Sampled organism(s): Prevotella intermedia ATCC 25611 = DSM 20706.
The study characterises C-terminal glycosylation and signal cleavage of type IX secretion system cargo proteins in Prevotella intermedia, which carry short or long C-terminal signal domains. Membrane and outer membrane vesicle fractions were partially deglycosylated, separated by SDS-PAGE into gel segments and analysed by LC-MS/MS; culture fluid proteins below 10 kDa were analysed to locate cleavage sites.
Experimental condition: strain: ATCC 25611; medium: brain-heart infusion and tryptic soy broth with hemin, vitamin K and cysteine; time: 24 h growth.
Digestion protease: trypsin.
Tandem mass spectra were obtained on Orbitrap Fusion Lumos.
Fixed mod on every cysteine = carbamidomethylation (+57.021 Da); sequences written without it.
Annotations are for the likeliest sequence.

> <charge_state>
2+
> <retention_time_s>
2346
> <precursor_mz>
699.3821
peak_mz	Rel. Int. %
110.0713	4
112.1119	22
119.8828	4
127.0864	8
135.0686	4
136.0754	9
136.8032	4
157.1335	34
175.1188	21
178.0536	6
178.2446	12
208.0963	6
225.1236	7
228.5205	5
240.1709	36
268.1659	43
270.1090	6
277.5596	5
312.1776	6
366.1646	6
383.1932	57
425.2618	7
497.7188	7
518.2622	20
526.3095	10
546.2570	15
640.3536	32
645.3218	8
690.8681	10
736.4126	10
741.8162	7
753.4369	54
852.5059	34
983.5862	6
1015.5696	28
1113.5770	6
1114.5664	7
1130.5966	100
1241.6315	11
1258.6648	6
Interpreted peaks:
  175.12 y1 +R
  312.18 y2 +H
  425.26 y3 +L
  526.31 y4 +T
  640.35 y5 +N
  753.44 y6 +I
  852.51 y7 +V
  1015.57 y8 +Y
  1130.60 y9 +D
  1258.66 y10 +Q
  268.17 b2 +(+26)-IQ
  383.19 b3 +D
  546.26 b4 +Y
  645.32 b5 +V
  736.41 y6-NH3
  1113.58 y9-NH3
  1241.63 y10-NH3
  366.16 b3-NH3
  112.11 a1
  240.17 a2
  518.26 a4
  690.87 p-NH3 2+
  110.07 imm(H)
  136.08 imm(Y)
Call: (+26)-IQDYVINTLHR, probability 85%
Modified residues: an acetaldehyde adduct on the N-terminus | Theoretical neutral mass: 1396.7463 Da | Precursor mass error: +2.4 ppm | Explained intensity: 81% | Cleavages seen: 10 of 10 | Measured neutral mass: 1396.750 Da